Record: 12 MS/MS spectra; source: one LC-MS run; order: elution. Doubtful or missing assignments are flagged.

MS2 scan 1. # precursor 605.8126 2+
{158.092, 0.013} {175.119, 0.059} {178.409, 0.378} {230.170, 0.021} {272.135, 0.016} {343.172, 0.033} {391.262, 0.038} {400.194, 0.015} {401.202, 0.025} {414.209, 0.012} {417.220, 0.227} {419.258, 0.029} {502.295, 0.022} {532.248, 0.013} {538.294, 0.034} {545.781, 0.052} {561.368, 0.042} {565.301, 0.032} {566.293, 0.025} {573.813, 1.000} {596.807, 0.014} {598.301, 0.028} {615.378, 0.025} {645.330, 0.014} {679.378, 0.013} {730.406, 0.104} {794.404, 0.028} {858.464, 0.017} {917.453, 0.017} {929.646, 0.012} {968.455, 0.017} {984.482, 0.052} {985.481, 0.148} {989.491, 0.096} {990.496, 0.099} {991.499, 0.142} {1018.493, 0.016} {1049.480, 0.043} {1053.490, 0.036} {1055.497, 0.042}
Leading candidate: none found

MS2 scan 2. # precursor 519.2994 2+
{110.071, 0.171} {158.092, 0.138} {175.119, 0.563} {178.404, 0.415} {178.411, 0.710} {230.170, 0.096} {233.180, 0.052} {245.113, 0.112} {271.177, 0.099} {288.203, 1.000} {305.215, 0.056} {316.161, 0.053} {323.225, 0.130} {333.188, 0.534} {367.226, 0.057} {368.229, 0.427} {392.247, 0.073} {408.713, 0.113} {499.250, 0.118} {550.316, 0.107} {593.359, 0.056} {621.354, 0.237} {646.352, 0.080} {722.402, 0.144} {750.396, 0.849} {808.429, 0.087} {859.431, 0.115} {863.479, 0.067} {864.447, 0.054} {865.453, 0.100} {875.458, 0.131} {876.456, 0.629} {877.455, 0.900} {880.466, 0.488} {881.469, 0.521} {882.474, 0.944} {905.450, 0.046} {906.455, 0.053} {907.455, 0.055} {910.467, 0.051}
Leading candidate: (tmtpro)-SGTAELR
ID confidence: likely, 65%
Assigned peaks:
{110.071, 0.171}[unassigned] {158.092, 0.138}[y1-NH3] {175.119, 0.563}[y1] {178.404, 0.415}[unassigned] {178.411, 0.710}[unassigned] {230.170, 0.096}[unassigned] {233.180, 0.052}[unassigned] {245.113, 0.112}[unassigned] {271.177, 0.099}[y2-NH3] {288.203, 1.000}[y2] {305.215, 0.056}[tag ion] {316.161, 0.053}[unassigned] {323.225, 0.130}[unassigned] {333.188, 0.534}[unassigned] {367.226, 0.057}[unassigned] {368.229, 0.427}[unassigned] {392.247, 0.073}[b1] {408.713, 0.113}[unassigned] {499.250, 0.118}[unassigned] {550.316, 0.107}[b3] {593.359, 0.056}[a4] {621.354, 0.237}[b4] {646.352, 0.080}[y6] {722.402, 0.144}[a5] {750.396, 0.849}[b5] {808.429, 0.087}[unassigned] {859.431, 0.115}[unassigned] {863.479, 0.067}[b6] {864.447, 0.054}[unassigned] {865.453, 0.100}[unassigned] {875.458, 0.131}[unassigned] {876.456, 0.629}[unassigned] {877.455, 0.900}[unassigned] {880.466, 0.488}[unassigned] {881.469, 0.521}[unassigned] {882.474, 0.944}[unassigned] {905.450, 0.046}[unassigned] {906.455, 0.053}[unassigned] {907.455, 0.055}[unassigned] {910.467, 0.051}[unassigned]

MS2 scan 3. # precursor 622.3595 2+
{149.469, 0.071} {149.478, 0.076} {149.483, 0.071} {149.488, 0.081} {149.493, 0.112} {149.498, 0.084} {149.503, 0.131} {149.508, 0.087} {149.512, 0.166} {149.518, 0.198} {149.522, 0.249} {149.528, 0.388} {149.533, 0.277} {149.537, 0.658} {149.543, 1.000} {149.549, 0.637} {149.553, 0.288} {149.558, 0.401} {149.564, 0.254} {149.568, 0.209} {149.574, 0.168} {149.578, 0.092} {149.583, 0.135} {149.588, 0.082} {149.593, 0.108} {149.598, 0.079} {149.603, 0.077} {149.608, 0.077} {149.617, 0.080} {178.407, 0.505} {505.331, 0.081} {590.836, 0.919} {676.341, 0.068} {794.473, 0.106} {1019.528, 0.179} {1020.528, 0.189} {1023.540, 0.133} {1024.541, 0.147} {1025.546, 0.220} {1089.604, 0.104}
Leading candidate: unidentified

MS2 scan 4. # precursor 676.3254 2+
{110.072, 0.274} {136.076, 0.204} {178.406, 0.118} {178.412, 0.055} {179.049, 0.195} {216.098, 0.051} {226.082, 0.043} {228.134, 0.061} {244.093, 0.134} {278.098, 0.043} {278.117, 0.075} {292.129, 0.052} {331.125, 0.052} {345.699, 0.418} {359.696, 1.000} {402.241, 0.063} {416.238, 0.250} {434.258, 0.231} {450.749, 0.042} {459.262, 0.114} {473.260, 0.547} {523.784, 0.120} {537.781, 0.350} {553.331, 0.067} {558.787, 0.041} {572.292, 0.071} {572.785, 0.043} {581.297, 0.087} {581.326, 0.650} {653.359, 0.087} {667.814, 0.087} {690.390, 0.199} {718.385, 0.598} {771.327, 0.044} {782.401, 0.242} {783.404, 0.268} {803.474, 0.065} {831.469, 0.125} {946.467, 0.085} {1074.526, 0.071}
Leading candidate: no confident match

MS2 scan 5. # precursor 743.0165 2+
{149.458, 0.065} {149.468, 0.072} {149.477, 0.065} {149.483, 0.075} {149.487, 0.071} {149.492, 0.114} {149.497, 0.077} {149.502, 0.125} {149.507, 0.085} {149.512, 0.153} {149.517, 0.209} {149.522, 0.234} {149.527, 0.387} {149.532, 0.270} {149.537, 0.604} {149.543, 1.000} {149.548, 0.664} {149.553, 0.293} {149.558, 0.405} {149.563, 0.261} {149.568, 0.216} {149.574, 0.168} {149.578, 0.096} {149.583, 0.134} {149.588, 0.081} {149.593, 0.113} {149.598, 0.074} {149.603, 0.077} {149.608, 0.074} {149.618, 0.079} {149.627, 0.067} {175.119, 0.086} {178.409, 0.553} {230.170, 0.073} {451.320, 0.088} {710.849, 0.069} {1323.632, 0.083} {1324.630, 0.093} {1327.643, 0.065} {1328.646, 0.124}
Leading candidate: unidentified

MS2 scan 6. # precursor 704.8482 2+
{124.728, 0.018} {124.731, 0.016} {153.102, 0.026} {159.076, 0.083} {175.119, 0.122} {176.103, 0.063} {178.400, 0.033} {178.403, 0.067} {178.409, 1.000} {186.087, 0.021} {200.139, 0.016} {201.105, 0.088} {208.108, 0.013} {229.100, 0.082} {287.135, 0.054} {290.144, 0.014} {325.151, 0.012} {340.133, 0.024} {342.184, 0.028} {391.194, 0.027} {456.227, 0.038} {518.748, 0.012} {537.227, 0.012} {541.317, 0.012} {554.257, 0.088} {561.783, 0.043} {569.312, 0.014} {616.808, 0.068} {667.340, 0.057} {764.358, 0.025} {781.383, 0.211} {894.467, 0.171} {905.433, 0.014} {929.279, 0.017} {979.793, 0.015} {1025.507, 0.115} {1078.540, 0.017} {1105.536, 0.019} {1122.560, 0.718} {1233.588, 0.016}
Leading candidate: not identified

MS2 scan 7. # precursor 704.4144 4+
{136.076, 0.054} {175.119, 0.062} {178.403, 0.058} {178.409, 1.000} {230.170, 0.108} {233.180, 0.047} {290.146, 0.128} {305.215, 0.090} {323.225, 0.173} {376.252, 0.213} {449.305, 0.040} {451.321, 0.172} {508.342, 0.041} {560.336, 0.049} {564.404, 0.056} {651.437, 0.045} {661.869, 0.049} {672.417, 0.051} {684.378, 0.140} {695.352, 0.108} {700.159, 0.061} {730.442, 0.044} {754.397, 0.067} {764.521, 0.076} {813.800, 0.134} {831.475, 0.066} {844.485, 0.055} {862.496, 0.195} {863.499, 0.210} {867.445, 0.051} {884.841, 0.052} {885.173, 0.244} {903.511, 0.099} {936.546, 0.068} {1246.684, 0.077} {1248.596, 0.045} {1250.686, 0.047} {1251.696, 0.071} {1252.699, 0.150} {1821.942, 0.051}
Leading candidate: not identified

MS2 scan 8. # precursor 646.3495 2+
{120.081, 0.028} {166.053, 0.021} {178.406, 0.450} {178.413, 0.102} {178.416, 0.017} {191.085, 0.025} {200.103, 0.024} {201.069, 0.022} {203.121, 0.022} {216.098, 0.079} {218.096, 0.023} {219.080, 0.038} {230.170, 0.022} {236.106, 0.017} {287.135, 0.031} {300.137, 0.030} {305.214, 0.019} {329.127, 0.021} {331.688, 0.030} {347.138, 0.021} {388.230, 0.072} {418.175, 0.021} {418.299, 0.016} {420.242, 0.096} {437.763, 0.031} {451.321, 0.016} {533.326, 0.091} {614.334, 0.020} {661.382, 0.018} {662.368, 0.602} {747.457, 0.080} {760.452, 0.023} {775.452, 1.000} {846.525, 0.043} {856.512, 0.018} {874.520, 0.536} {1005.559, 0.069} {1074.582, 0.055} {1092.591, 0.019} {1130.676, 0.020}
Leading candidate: no confident match

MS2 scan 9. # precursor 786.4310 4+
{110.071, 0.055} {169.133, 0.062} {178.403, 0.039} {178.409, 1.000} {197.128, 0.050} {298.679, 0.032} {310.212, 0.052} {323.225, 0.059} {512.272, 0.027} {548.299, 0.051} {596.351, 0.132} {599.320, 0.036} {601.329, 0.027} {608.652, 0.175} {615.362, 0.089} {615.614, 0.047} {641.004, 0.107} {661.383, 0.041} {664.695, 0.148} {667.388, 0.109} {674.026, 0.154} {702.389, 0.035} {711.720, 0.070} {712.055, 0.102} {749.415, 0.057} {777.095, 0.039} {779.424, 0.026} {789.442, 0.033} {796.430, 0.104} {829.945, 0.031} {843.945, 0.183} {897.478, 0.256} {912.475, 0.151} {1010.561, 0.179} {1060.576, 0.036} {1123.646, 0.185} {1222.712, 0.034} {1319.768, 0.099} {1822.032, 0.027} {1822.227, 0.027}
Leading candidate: not identified

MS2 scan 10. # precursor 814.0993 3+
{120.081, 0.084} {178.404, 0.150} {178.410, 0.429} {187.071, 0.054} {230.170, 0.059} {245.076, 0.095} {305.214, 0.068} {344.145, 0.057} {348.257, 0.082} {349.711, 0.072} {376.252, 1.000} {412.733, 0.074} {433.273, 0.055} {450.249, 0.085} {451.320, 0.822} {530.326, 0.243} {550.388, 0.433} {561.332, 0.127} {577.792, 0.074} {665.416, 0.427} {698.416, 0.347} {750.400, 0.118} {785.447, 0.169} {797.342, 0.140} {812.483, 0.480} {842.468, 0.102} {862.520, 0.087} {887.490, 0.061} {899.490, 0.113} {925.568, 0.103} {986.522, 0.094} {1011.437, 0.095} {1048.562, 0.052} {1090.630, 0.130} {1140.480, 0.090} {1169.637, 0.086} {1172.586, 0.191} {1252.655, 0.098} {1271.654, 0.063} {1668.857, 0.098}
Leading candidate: no peptide assigned
Part of the spectrum fits: (tmtpro)-QQPTQFINPETPGYVGFANLPNQVHR, charge 4, m/z 814.93; its peaks: 561.332 [b2]; 750.400 [y6]; 887.490 [b5]; 1048.562 [y9]; 1252.655 [y11]; 1668.857 [y15]

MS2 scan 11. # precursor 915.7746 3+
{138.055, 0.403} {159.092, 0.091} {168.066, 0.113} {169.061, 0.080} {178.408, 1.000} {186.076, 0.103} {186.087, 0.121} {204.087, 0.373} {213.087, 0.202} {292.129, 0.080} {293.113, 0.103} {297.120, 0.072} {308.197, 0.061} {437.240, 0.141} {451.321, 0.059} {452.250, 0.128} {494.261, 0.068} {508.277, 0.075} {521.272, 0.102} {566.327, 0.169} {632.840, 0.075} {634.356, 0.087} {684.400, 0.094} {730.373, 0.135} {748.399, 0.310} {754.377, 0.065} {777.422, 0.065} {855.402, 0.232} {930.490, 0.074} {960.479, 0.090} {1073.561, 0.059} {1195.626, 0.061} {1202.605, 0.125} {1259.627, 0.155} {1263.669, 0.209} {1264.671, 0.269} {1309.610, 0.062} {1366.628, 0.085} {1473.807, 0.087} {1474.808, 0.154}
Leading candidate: no confident match

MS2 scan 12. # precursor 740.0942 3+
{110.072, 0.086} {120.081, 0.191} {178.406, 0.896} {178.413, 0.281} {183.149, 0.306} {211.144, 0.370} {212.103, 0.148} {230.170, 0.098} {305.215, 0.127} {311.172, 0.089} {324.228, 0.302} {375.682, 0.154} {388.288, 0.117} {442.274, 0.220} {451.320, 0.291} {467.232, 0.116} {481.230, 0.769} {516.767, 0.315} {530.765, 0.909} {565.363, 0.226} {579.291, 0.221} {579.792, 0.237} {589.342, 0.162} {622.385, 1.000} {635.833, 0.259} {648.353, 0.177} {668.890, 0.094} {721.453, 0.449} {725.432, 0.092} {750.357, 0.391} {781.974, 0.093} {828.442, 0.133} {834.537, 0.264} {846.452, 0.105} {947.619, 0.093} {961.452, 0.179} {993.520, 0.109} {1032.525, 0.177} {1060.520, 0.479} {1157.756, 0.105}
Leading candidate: not identified

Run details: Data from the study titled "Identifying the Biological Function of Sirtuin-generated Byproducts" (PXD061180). The sample derives from Homo sapiens. Sample conditions: strain: HCT116; material: cell lysate; extract: soluble fraction after 48-58 °C heat gradient; multiplexed treatments: water control, O-acetyl-ADP-ribose, ADP-ribose, nicotinamide, NAD, AMP (1 mM each). Enzymatic digestion was performed using trypsin. Acquisition: HCD on Orbitrap Fusion Lumos.